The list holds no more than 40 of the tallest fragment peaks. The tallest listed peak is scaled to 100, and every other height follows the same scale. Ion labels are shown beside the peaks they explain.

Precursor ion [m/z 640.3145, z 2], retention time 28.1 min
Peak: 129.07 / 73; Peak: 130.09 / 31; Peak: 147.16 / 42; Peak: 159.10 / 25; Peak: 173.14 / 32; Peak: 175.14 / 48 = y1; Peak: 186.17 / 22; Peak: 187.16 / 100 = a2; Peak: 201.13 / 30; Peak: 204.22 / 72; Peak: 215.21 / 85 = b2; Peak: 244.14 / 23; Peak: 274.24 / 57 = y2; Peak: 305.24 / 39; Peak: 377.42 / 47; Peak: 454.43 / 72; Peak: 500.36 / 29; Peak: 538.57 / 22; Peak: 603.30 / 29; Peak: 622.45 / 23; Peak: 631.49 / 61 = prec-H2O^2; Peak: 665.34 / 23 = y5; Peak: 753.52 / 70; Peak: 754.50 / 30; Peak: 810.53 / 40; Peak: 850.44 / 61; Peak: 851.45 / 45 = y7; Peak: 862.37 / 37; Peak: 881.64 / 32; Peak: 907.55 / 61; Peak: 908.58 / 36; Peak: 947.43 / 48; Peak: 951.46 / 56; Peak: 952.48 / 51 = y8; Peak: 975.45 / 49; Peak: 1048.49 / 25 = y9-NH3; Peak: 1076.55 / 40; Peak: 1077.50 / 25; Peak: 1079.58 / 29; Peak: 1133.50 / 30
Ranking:
1) DVLTGQ(+0.98)EFDVR [medium, 80%]
2) DVLTGQEFDVR via the M+1 peak [very low, 10%]
A deamidated peptide is hard to tell from a heavier isotope of the unmodified one.
Protein match: Glycerol-3-phosphate dehydrogenase, mitochondrial (Gpd2, Q64521) | Residues: 272-282

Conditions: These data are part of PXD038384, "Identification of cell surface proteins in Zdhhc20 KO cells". Sample: Mus musculus. ZDHHC20, a palmitoyl transferase found in an shRNA screen to promote the metastatic outgrowth of pancreatic cancer cells, was knocked out by CRISPR/Cas9 in mouse pancreatic cancer cells. The cell surface proteome of the knockout cells was compared with that of the parental cells. Recorded for this sample: material: pancreatic cancer cells; genotype: wild type (parental); extract: cell surface biotinylation enrichment. Digestion: trypsin. Peptides were fragmented with HCD and the spectra were recorded on Orbitrap Fusion Lumos. Fragment tolerance: 0.5 m/z.